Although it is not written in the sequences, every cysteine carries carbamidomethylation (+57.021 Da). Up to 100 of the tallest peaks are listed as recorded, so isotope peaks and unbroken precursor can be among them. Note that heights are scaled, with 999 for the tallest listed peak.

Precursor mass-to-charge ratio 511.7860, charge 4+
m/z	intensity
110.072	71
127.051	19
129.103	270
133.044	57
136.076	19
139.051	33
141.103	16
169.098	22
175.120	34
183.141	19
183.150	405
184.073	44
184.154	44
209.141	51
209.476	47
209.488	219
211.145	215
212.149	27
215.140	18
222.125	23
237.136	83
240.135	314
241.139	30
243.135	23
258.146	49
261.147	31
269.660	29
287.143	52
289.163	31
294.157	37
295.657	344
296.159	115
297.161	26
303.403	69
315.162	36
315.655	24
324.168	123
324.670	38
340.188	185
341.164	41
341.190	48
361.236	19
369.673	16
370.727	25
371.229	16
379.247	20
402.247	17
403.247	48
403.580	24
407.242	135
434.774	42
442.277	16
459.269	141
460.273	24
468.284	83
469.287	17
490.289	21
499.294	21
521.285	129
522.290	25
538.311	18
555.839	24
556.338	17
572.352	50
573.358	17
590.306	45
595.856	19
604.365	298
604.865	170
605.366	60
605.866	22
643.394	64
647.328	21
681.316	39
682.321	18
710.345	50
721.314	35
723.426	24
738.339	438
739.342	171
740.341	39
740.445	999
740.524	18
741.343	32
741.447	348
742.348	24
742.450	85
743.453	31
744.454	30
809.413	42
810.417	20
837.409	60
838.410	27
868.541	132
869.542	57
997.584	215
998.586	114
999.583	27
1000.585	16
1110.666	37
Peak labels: 175.120 is y1+ | 289.163 is y2+ | 402.247 is y3+ | 459.269 is y4+ | 572.352 is y5+ | 643.394 is y6+ | 740.445 is y7+ | 370.727 is y7++ | 868.541 is y8+ | 434.774 is y8++ | 997.584 is y9+ | 499.294 is y9++ | 1110.666 is y10+ | 555.839 is y10++ | 604.365 is y11++ | 403.247 is y11+++ | 237.136 is b2+ | 294.157 is b3+ | 407.242 is b4+ | 521.285 is b5+ | 261.147 is b5++ | 681.316 is b6+ | 341.164 is b6++ | 738.339 is b7+ | 369.673 is b7++ | 837.409 is b8+ | 490.289 is y9-H2O++ | 595.856 is y11-NH3++ | 721.314 is b7-NH3+ | 209.141 is a2+ | 379.247 is a4+ | 710.345 is a7+ | 809.413 is a8+ | 141.103 is int. PA-CO | 169.098 is int. PA | 183.150 is int. PI-CO | 211.145 is int. PI | 215.140 is int. IE-CO | 240.135 is int. EK-H2O | 243.135 is int. IE | 258.146 is int. EK | 340.188 is int. PIE | 371.229 is int. IEK | 468.284 is int. PIEK | 110.072 is immonium H | 133.044 is immonium C(cam) | 184.154 is int. PI-CO iso1 | 212.149 is int. PI iso1 | 241.139 is int. EK-H2O iso1 | 341.190 is int. PIE iso1 | 403.580 is y11+++ iso1 | 460.273 is y4+ iso1 | 469.287 is int. PIEK iso1 | 522.290 is b5+ iso1 | 556.338 is y10++ iso1 | 573.358 is y5+ iso1 | 604.865 is y11++ iso1 | 605.366 is y11++ iso2 | 605.866 is y11++ iso3 | 682.321 is b6+ iso1 | 739.342 is b7+ iso1 | 740.341 is b7+ iso2 | 741.343 is b7+ iso3 | 741.447 is y7+ iso1 | 742.450 is y7+ iso2 | 743.453 is y7+ iso3 | 810.417 is a8+ iso1 | 838.410 is b8+ iso1 | 869.542 is y8+ iso1 | 998.586 is y9+ iso1 | 999.583 is y9+ iso2 | 1000.585 is y9+ iso3
Putative peptide: HVGLNCGVPIEKPALGINR (99%)
PTMs: only the fixed ones; Theoretical neutral mass: 2043.1048 Da; Error: +4.9 ppm; Protein: HL08109p (Acaa, Q9VL70); Protein positions: 74-92; Observed mass: 2043.115 Da

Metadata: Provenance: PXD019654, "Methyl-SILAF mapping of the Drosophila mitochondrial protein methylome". The sample material stems from Drosophila melanogaster. The protease here was trypsin. How were the ions fragmented? By HCD.